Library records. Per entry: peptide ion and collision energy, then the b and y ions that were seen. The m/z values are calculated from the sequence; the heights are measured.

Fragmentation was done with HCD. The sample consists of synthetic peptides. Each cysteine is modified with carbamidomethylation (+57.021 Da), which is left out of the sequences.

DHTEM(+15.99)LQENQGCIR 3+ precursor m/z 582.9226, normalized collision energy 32
175.1190;192 = y1|253.0931;206 = b2
288.2030;117 = y2|315.6130;270 = b5++
317.1605;47 = y5++|354.1408;106 = b3
372.1551;92 = b6++|374.1819;7 = y6++
436.1844;42 = b7++|448.2337;107 = y3
483.1834;294 = b4|500.7057;13 = b8++
505.2551;763 = y4|621.7564;9 = b10++
630.2188;999 = b5|633.3137;372 = y5
697.3136;23 = y11++|743.3029;386 = b6
747.3566;463 = y6|871.3615;151 = b7
876.3992;495 = y7|1000.4041;70 = b8
1004.4578;71 = y8|1114.4470;8 = b9

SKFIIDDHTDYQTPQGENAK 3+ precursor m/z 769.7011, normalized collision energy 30
147.1128;42 = y1|216.1343;532 = b2
218.1499;55 = y2|332.1928;81 = y3
363.2027;294 = b3|372.1878;212 = y7++
476.2867;81 = b4|518.2569;175 = y5
586.7828;75 = b10++|732.3437;76 = b12++
743.3682;999 = y7|744.8393;167 = y13++
844.4159;336 = y8|859.8663;195 = y15++
916.4083;271 = y16++|972.4745;65 = y9
972.9503;341 = y17++|1046.4845;600 = y18++
1135.5378;166 = y10|1250.5648;185 = y11

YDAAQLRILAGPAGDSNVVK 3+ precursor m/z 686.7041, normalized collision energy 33
147.1128;322 = y1|173.1284;42 = y3++
246.1812;285 = y2|279.0975;963 = b2
350.1347;414 = b3|409.7114;74 = b7++
421.1718;40 = b4|443.7351;660 = y9++
546.3246;319 = y5|661.3515;71 = y6
698.8990;67 = y14++|718.3730;999 = y7
755.4410;151 = y15++|789.4101;553 = y8
818.4155;266 = b7|819.4703;291 = y16++
854.9888;301 = y17++|886.4629;352 = y9
890.5074;485 = y18++|931.4996;194 = b8
943.4843;388 = y10|948.0209;234 = y19++
1014.5214;337 = y11|1044.5836;188 = b9
1115.6207;205 = b10|1127.6055;65 = y12
1172.6422;394 = b11

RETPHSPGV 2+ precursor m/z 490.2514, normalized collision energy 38
118.0863;13 = y1|175.1077;87 = y2
242.6293;10 = b4++|272.1605;999 = y3
286.1510;61 = b2|297.1557;361 = y6++
311.1588;423 = b5++|354.6748;279 = b6++
359.1925;163 = y4|387.1987;296 = b3
403.2012;79 = b7++|431.7119;127 = b8++
484.2514;74 = b4|496.2514;7 = y5
593.3042;349 = y6|621.3104;328 = b5
708.3423;330 = b6|862.4166;9 = b8

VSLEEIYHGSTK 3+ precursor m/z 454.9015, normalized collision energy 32
147.1128;192 = y1|187.1077;362 = b2
248.1605;93 = y2|265.1401;55 = y5++
335.1925;109 = y3|346.6718;94 = y6++
392.2140;584 = y4|403.2138;95 = y7++
467.7351;162 = y8++|514.7560;54 = b9++
529.2729;752 = y5|532.2563;321 = y9++
558.2720;33 = b10++|558.2770;33 = b5
588.7984;214 = y10++|632.3144;268 = y11++
692.3362;999 = y6|805.4203;488 = y7
934.4629;682 = y8|1028.5048;30 = b9
1063.5055;651 = y9

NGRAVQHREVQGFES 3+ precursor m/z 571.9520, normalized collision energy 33
106.0499;139 = y1|235.0925;26 = y2
460.2521;23 = b8++|498.2783;14 = b5
524.7734;59 = b9++|574.3076;116 = b10++
626.3369;12 = b6|638.3369;219 = b11++
666.8476;999 = b12++|740.3818;640 = b13++
804.9031;355 = b14++

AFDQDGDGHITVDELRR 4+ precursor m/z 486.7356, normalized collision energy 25
175.1190;25 = y1|219.1128;248 = b2
222.6557;56 = y3++|287.1770;76 = y4++
334.1397;54 = b3|344.6905;8 = y5++
380.2158;9 = y9+++|394.2247;8 = y6++
399.2229;95 = y10+++|437.5652;13 = y11+++
444.3041;3 = y3|444.7485;59 = y7++
456.5724;132 = y12+++|462.1983;5 = b4
472.1807;2 = b9++|494.9147;221 = y13+++
501.2906;71 = y8++|537.6009;132 = y14+++
569.8200;33 = y9++|573.3467;16 = y4
575.9432;999 = y15+++|577.2253;8 = b5
598.3307;158 = y10++|624.9660;113 = y16+++
655.8442;55 = y11++|684.3549;304 = y12++
686.2942;3 = b13++|688.3737;3 = y5
741.8684;678 = y13++|749.2737;3 = b7
805.8977;32 = y14++|863.4112;22 = y15++
888.4897;3 = y7

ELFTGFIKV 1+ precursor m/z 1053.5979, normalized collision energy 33
243.1339;677 = b2|246.1812;999 = y2
359.2653;327 = y3|390.2024;386 = b3
491.2500;151 = b4|506.3337;235 = y4
548.2715;996 = b5|563.3552;233 = y5
664.4028;320 = y6|695.3399;669 = b6
808.4240;178 = b7|811.4713;186 = y7
936.5189;70 = b8

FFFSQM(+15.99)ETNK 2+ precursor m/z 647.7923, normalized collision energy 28
147.1128;37 = y1|261.1557;69 = y2
295.1441;661 = b2|362.2034;74 = y3
383.6736;26 = y6++|427.1896;38 = y7++
442.2125;66 = b3|491.2460;65 = y4
500.7238;249 = y8++|529.2446;18 = b4
574.2581;120 = y9++|638.2814;136 = y5
766.3400;136 = y6|804.3385;14 = b6
853.3720;649 = y7|1000.4404;999 = y8
1147.5088;89 = y9

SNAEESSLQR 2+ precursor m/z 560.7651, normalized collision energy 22
175.1190;165 = y1|202.0822;875 = b2
273.1194;524 = b3|303.1775;181 = y2
360.1878;7 = y6++|402.1619;355 = b4
416.2616;127 = y3|424.7090;17 = y7++
460.2276;237 = y8++|503.2936;318 = y4
517.2491;103 = y9++|531.2045;243 = b5
590.3256;830 = y5|618.2366;76 = b6
705.2686;26 = b7|719.3682;999 = y6
818.3527;36 = b8|848.4108;687 = y7
919.4479;779 = y8|946.4113;51 = b9

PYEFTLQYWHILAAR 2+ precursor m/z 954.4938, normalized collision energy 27
261.1234;205 = b2|390.1660;558 = b3
430.2773;217 = y4|537.2344;221 = b4
543.3613;167 = y5|680.4202;211 = y6
759.9144;149 = y12++|824.4357;394 = y13++
866.4995;620 = y7|905.9674;204 = y14++
1029.5629;897 = y8|1157.6215;999 = y9
1270.7054;459 = y10|1371.7532;620 = y11
1518.8217;250 = y12